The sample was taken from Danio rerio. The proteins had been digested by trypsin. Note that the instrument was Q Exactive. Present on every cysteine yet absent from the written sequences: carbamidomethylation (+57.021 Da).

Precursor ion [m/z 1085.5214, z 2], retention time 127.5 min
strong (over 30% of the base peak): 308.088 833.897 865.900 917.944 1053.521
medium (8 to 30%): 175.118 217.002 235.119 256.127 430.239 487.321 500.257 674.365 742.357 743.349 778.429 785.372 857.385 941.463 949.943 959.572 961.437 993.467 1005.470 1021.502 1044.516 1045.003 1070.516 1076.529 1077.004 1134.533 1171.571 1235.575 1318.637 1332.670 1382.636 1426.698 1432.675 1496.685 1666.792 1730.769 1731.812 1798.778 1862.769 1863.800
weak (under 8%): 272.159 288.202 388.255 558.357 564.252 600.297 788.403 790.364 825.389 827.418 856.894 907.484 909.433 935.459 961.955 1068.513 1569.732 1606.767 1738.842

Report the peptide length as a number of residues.
19 amino acid residues.

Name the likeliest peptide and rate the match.
- AISPAPHNFTEAQLEQNM(+15.99)R (confidence 99%)

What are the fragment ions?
{"y1": 175.118, "int(SPA)": 256.127, "b3": 272.159, "y4-CH4SO": 500.257, "y4": 564.252, "b7": 674.365, "b8": 788.403, "y14-CH4SO++": 833.897, "y14-H2O++": 856.894, "y14-NH3++": 857.385, "y14++": 865.900, "y16-CH4SO++": 917.944, "b9": 935.459, "y16++": 949.943, "y17++": 993.467, "y8": 1005.470, "precursor-CH4SO++": 1053.521, "y9-CH4SO": 1070.516, "precursor-H2O++": 1076.529, "precursor-NH3++": 1077.004, "y9": 1134.533, "y10-CH4SO": 1171.571, "y10": 1235.575, "y11-CH4SO": 1318.637, "y11": 1382.636, "y12-CH4SO": 1432.675, "y12": 1496.685, "y13-CH4SO": 1569.732, "b15": 1606.767, "y14-CH4SO": 1666.792, "y14": 1730.769}

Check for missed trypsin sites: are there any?
There are none.

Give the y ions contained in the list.
y1, y4, y8, y9, y10, y11, y12, y14, y16 and y17.